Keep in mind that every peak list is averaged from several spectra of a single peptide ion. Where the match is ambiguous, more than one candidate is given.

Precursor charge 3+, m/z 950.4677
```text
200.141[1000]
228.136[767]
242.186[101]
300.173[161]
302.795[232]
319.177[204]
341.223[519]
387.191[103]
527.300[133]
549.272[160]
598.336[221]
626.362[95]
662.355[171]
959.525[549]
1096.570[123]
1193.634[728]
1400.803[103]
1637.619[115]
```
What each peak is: 319.177 -> y3, 549.272 -> y5, 662.355 -> y6, 959.525 -> y9, 1096.570 -> y10, 1193.634 -> y11, 228.136 -> b2, 341.223 -> b3, 527.300 -> b4, 598.336 -> b5, 200.141 -> a2, 300.173 -> internal-IW
Best candidate: NIIWAIGDAC[+57.0215]EENGLPHPTVITESGR
Posterior probability: 90%
Runners-up: none close
Mods: carbamidomethylation on C10
Formula: C123H193N35O41S
Cleavages seen: 10 of 25
Source protein: Biosynthetic arginine decarboxylase (speA, P21170)
Residues: 338-363
Stretches of unproven order: N1-I2, I6-L15, P18-V20, T22-E23, S24-R26

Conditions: Sample origin: Escherichia coli. MS/MS fragmentation: HCD.